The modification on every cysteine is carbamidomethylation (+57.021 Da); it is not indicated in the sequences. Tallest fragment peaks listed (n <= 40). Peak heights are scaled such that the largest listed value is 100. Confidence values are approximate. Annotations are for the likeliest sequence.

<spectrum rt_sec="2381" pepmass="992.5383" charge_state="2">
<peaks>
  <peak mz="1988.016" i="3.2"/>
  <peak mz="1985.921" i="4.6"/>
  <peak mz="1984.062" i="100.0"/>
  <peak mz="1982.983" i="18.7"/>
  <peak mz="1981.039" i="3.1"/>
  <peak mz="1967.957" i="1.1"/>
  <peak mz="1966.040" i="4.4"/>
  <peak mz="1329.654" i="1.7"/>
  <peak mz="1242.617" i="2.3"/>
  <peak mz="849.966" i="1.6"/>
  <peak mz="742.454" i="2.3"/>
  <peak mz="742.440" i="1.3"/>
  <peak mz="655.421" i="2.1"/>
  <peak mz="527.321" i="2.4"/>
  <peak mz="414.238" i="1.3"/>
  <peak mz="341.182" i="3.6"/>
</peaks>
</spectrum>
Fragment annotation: 1242.617: y10 | 1329.654: y11 +S | 849.966: y14^2 +KLK | 414.238: b4 | 527.321: b5 +L | 655.421: b6 +K | 742.440: b7 +S | 1984.062: p
Ranking: {"IGDKLKSPIMYTSFVER": "fairly high"}
Molecular formula: C90H146N22O26S; Theoretical neutral mass: 1983.0499 Da; Precursor mass error: +6.1 ppm; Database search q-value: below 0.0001; Species: Chryseobacterium nematophagum; Neutral mass: 1983.062 Da

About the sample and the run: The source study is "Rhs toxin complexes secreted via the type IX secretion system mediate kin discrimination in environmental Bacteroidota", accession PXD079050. Source species: Chryseobacterium nematophagum. The proteins were cleaved with trypsin. Mass spectrometer: timsTOF HT.